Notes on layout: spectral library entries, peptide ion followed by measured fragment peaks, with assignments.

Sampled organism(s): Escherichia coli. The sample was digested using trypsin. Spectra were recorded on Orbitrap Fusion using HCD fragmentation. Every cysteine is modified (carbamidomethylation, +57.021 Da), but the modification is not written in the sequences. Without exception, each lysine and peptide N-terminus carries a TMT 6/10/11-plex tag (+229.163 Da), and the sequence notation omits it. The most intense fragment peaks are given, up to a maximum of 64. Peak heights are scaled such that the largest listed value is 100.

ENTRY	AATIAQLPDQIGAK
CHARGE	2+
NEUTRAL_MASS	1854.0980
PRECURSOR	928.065
114.198 9%
120.081 13%
134.619 9%
136.076 11%
141.102 11%
169.097 18%
175.119 25%
176.166 13%
181.256 17%
181.607 91%
181.614 23%
188.166 9%
226.118 12%
230.176 100%
231.112 10%
249.123 25%
272.171 9%
273.218 15% a1
288.203 17%
295.140 18%
301.213 34% b1
313.151 11%
341.145 21% int. PDQ
344.256 8% a2
357.163 8%
372.250 47% b2
376.282 60% y1
429.272 12%
445.303 9% a3
447.318 15% y2
455.288 10% b3-H2O
473.298 73% b3
474.267 45%
504.340 71% y3
558.387 10% a4
568.372 13% b4-H2O
586.382 52% b4
617.423 14% y4
657.419 50% b5
674.445 20%
728.457 20% y5-NH3
745.483 31% y5
757.482 20% a6
785.477 85% b6
800.436 8%
804.384 29%
870.566 8% a7
898.562 35% b7
957.562 93% y7
990.462 32%
1070.649 11% y8
1071.650 25%
1103.551 11%
1104.547 24%
1110.643 9% b9
1111.640 14%
1199.707 14%
1267.612 13%
1269.740 10% y10
1270.743 11% y10 M+1
1411.667 12%
1482.699 13%
1579.758 10%
1697.983 29%
$$$$
Probability correct: 99%

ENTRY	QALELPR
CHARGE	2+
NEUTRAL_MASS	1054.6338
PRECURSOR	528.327
110.071 3%
115.086 2%
120.081 3%
140.082 4%
158.092 5% y1-NH3
175.119 17% y1
176.166 5%
181.606 3%
188.166 4%
212.139 3%
230.176 29%
248.187 3%
249.098 2%
255.145 29% y2-NH3
267.109 4%
272.171 11% y2
324.130 3%
330.240 7% a1
345.203 3%
358.235 17% b1
368.229 4% y3-NH3
376.282 3%
385.255 21% y3
401.277 2% a2
429.272 15% b2
457.303 7%
496.286 3% y4-H2O
513.626 3%
513.948 6%
519.321 2% precursor-H2O++
519.813 6% precursor-NH3++
522.298 2%
537.277 13%
542.356 16% b3
587.342 2%
613.318 5%
619.852 6%
626.349 2%
627.381 4% y5
643.403 6% a4
667.439 3%
668.318 11%
668.442 4%
671.398 59% b4
677.365 2%
681.261 3%
690.871 3%
691.352 4%
698.418 15% y6
699.272 4%
712.445 4%
712.883 33%
712.935 5%
717.282 3%
756.487 4% a5
759.426 6%
767.385 4%
781.439 9%
784.481 22% b5
798.340 3%
826.476 7%
880.486 7%
897.513 100%
925.508 2%
$$$$
Probability correct: 98%